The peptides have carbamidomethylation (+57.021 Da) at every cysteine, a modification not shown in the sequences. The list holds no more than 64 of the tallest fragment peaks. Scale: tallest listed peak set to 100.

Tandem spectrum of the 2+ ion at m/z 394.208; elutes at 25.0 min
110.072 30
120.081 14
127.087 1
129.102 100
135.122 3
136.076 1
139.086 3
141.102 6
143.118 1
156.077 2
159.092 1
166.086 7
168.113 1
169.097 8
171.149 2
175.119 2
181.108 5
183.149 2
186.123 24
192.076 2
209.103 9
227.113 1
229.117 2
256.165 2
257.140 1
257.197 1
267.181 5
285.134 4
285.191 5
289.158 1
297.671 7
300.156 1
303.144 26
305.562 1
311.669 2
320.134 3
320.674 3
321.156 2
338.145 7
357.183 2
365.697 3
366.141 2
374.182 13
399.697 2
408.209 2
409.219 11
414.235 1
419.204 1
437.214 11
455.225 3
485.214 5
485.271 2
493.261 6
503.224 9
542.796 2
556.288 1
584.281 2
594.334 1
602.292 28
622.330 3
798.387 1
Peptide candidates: {"GKVEAHF": "99%"}
Monoisotopic mass: 786.4024 Da
Intensity explained: 57%
Cleavages seen: 6 of 6
Protein: Myosin-1 (Myh1, Q5SX40)
Organism: Mus musculus
Precursor neutral mass: 786.401 Da
Fragment annotation:
m/z 110.07: imm. H
m/z 120.08: imm. F
m/z 166.09: y1
m/z 168.11: b2-H2O
m/z 169.10: b2-NH3
m/z 181.11: internal AH-CO
m/z 186.12: b2
m/z 209.10: internal AH
m/z 229.12: internal VE
m/z 257.20: a3
m/z 267.18: b3-H2O
m/z 285.13: y2-H2O
m/z 285.19: b3
m/z 300.16: internal VEA
m/z 303.14: y2
m/z 311.67: b6^2+
m/z 320.13: internal EAH-H2O
m/z 338.15: internal EAH
m/z 357.18: y6-NH3^2+
m/z 365.70: y6^2+
m/z 374.18: y3
m/z 414.24: b4
m/z 437.21: internal VEAH
m/z 485.21: y4-H2O
m/z 485.27: b5
m/z 503.22: y4
m/z 584.28: y5-H2O
m/z 594.33: a6
m/z 602.29: y5
m/z 622.33: b6

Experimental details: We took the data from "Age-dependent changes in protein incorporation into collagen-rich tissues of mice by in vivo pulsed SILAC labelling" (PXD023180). Sample origin: Mus musculus. Experimental condition: treatment: pulsed SILAC heavy lysine diet. The digestion used trypsin. Spectra were acquired by HCD fragmentation.